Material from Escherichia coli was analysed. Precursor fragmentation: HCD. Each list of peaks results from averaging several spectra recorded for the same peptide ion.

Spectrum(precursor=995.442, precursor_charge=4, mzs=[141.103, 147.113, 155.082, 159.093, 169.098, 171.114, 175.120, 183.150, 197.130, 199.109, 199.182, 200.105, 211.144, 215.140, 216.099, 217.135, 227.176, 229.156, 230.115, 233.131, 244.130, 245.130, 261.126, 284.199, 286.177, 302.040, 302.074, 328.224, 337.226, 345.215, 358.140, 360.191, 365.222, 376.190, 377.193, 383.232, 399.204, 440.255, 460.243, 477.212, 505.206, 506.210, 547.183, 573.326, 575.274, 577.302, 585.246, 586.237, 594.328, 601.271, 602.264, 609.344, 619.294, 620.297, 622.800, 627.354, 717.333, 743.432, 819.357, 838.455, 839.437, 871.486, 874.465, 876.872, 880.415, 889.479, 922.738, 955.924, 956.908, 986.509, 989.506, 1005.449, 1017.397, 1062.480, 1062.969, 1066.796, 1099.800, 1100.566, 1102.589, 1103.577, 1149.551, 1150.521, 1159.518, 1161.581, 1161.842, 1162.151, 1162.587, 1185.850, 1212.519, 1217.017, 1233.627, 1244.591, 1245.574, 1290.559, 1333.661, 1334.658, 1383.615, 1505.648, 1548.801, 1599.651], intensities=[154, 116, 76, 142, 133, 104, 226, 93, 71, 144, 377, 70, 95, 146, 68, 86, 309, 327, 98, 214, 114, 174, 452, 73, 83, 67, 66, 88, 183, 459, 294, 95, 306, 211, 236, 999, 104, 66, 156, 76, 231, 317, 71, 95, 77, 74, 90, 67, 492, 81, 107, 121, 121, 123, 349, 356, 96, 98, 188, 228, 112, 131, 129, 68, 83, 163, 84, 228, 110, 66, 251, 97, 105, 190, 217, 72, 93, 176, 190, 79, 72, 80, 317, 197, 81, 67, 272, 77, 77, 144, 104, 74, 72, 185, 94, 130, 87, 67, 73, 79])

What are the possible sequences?
- IITPAGETWDEWFDGHNVSADFMDNREQPGMQER, 0.99

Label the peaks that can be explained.
immonium W = 159.09, y1+ = 175.12, a2+ = 199.18, b2+ = 227.18, b3+ = 328.22, internal ITPA = 383.23, internal WFDG = 506.21, y5-H2O+ = 602.26, y5+ = 620.30, y10++ = 622.80, y6+ = 717.33, y13++ = 819.36, y14++ = 876.87, y23+++ = 922.74, y16++ = 955.92, y17++ = 1005.45, y18++ = 1062.48, y18++ iso1 = 1062.97, y27+++ = 1099.80, y20-H2O++ = 1150.52, y20++ = 1159.52, y29+++ = 1161.84, y21++ = 1217.02, y10+ = 1244.59, y10+ iso1 = 1245.57, y22++ = 1290.56, y23++ = 1383.62, y25++ = 1505.65

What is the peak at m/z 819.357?
Identity of m/z 819.357: y13++ - the last 13 residues (FMDNREQPGMQER), charge 2+.

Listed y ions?
y1, y5, y6, y10, y13, y14, y16, y17, y18, y20, y21, y22, y23, y25, y27 and y29.